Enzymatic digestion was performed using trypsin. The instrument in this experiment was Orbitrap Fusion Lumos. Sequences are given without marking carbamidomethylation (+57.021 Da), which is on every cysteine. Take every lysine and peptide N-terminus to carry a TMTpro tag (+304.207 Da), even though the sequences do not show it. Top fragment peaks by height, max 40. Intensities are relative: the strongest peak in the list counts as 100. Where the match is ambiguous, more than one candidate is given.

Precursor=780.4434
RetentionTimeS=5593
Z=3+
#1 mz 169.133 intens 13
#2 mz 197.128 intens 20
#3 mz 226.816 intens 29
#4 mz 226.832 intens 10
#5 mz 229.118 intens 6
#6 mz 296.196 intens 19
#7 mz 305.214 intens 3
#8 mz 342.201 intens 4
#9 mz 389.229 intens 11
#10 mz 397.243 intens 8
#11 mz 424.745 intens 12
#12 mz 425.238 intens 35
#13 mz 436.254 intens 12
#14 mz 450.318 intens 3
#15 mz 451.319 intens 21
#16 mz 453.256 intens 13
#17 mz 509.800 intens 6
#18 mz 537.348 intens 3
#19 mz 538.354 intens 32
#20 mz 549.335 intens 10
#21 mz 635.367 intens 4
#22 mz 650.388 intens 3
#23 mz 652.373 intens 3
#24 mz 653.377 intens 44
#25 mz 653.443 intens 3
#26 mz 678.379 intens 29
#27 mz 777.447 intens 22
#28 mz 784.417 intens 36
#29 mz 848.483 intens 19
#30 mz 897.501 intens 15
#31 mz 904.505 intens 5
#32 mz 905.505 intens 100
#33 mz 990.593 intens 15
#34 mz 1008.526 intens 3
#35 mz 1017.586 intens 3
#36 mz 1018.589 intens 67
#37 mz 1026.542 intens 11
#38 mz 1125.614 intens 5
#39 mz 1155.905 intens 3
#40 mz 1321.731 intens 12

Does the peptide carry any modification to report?
No.

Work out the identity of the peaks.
{"451.319": "y1+", "538.354": "y2+", "653.377": "y3+", "784.417": "y4+", "897.501": "y5+", "1026.542": "y6+", "1125.614": "y7+", "1321.731": "y9+", "436.254": "b1+", "549.335": "b2+", "678.379": "b3+", "777.447": "b4+", "848.483": "b5+", "905.505": "b6+", "1018.589": "b7+", "635.367": "y3-H2O+", "1008.526": "y6-H2O+", "650.388": "a3+", "990.593": "a7+", "169.133": "PV-CO internal", "197.128": "PV internal", "229.118": "EV internal", "296.196": "PVV internal", "342.201": "IEV internal", "425.238": "PVVE internal", "305.214": "whole tag"}

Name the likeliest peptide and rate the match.
MIEVAGIPVVELMDSK
Confidence: 0.99

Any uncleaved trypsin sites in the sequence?
Missed sites: 0.

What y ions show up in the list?
y1, y2, y3, y4, y5, y6, y7 and y9.

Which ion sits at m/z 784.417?
Peak m/z 784.417 -> y4+: the last 4 residues (MDSK), charge 1+.

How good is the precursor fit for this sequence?
Since the calculated m/z is 780.4452, the error works out to -2.3 ppm.